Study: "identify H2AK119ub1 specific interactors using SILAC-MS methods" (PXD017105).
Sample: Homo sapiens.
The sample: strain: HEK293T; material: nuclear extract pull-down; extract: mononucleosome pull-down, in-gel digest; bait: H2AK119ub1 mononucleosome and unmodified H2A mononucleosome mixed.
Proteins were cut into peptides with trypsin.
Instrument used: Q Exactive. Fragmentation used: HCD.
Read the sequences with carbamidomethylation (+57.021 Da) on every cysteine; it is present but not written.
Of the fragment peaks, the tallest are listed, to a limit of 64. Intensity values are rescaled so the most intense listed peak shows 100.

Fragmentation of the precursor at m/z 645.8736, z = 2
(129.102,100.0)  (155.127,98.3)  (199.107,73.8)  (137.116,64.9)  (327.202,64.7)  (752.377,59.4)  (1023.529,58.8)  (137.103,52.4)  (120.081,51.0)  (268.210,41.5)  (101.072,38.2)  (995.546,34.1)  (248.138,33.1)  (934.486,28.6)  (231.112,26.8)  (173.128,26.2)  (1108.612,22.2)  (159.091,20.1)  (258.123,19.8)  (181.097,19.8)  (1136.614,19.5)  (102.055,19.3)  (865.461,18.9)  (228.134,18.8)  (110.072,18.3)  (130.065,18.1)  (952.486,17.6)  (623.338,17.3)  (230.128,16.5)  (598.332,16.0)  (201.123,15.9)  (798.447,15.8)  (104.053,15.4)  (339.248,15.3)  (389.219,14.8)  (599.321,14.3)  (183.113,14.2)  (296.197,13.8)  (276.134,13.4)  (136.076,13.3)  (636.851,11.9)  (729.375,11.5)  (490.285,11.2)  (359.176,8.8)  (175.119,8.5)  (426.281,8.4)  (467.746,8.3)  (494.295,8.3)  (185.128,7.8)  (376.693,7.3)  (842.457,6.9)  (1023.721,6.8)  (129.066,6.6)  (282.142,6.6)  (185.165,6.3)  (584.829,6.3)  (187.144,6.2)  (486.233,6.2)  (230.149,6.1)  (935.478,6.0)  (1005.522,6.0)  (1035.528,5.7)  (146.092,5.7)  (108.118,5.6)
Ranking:
* R[Label:13C(6)15N(4)]DIVEELSALK[Label:13C(6)15N(2)] (confidence 0.99)
Mods: a heavy SILAC label on R1 and a heavy SILAC label on K11
Molecular formula: C43[13C]12H97N9[15N]6O19
Calculated mass: 1289.7310 Da
Cleavages seen: 8 of 10
From protein: Proliferation marker protein Ki-67 (MKI67, P46013)
Protein's organism: Homo sapiens
Observed mass: 1289.733 Da
Annotation: Imm-E 102.055; y1-H2O 137.116; y1 155.127; y2 268.210; b2 282.142; y3 339.248; b6^2 376.693; y4 426.281; b8-H2O^2 467.746; b4 494.295; b5 623.338; b6 752.377; b7 865.461; b8-H2O 934.486; b8-NH3 935.478; b8 952.486; b9-H2O 1005.522; b9 1023.529; b10 1136.614